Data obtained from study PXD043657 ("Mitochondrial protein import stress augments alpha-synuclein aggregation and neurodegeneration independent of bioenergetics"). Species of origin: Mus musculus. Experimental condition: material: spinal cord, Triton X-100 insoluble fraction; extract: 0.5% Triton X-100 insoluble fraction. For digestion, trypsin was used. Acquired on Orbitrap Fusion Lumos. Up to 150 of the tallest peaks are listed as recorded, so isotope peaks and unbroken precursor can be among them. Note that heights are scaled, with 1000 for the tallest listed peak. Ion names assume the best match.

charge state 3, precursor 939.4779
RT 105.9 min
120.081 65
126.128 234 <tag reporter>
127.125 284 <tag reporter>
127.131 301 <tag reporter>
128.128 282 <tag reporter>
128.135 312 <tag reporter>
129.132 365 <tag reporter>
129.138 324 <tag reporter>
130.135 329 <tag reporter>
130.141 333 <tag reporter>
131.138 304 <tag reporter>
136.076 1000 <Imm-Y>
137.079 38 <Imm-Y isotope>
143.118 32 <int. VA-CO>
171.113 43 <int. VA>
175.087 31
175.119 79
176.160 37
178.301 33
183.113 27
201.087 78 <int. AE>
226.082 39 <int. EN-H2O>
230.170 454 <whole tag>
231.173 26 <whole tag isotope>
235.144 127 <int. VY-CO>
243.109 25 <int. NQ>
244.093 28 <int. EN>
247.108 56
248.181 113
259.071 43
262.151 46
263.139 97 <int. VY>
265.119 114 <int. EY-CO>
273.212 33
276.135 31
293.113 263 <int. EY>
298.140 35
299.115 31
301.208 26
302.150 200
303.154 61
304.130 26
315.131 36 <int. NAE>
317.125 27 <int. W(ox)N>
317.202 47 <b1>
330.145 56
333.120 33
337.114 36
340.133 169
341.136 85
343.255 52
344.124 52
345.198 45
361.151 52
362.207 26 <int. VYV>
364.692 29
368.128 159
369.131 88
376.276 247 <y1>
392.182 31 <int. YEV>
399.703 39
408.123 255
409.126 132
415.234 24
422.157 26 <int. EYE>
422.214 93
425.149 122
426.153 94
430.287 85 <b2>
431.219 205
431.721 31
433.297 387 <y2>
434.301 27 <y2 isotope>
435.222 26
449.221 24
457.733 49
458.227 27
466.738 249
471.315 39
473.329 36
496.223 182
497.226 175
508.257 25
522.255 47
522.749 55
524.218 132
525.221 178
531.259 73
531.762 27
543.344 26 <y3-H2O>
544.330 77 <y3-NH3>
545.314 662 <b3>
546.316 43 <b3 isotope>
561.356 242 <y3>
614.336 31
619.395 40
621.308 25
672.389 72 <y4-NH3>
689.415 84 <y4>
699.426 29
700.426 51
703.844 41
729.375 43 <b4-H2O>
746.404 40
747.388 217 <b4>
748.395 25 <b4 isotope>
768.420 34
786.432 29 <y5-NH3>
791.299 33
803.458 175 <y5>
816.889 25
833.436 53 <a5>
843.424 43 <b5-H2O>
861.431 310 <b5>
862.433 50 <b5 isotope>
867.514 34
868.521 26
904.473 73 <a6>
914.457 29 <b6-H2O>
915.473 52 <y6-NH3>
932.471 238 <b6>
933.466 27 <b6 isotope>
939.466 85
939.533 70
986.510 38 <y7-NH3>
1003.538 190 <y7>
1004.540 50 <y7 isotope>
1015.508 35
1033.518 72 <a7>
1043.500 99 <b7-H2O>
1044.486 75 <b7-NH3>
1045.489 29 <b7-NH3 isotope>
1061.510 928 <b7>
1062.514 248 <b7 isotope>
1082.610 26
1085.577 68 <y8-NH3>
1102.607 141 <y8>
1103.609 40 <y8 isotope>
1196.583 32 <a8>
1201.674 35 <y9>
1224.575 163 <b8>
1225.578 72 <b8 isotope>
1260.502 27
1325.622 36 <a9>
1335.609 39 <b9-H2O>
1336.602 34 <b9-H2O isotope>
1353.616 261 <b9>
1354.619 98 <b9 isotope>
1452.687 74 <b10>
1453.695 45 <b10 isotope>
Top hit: (tmt)-SLDW(ox)NAEYEVYVVAENQQGK(tmt)
Assignment confidence: strong, 90%
Formula: C120[13C]8H192N28[15N]2O41
Monoisotopic mass: 2815.4070 Da
Precursor mass error: +1.7 ppm
Intensity explained: 71%
Bond coverage: 18 of 19
Protein match: Neural cell adhesion molecule 1 (Ncam1, P13595)
Location: 663-682
Residues the ladder does not order: A14-E15